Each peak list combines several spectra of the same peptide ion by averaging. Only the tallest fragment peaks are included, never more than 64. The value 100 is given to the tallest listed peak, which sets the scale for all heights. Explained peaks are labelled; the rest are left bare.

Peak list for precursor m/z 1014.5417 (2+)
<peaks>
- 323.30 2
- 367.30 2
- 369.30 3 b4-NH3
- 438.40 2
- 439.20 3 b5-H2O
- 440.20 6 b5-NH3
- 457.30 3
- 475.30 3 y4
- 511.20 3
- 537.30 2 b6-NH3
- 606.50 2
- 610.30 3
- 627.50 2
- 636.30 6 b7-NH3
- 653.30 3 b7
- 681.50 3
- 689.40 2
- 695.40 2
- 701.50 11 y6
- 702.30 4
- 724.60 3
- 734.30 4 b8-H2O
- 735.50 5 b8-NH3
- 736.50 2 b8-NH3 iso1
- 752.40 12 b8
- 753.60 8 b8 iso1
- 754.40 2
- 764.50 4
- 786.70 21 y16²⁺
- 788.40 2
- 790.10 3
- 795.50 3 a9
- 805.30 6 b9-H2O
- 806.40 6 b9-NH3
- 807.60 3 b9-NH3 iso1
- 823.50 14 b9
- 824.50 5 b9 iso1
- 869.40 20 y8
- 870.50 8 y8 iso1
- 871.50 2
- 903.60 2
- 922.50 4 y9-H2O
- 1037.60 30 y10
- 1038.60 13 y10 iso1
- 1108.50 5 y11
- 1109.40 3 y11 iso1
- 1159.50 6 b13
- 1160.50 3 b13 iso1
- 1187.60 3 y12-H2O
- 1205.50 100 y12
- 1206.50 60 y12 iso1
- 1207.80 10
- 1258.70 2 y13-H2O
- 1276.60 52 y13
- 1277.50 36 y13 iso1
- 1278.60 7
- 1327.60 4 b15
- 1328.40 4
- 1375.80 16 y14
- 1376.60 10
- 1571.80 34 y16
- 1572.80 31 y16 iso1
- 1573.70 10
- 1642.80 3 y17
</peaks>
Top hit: QGEAAPVVAPAPAPAPEVQTK
Conf.: near certain, 99%
Competing matches: none in contention
Mods: none
Theoretical neutral mass: 2027.0688 Da
Intensity explained: 86%
Bonds covered: 10 of 20
Taxon: Escherichia coli

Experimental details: The biological source of the sample is Escherichia coli. Fragmented using CID. Fragment masses are of low resolution, good to about 0.5 m/z.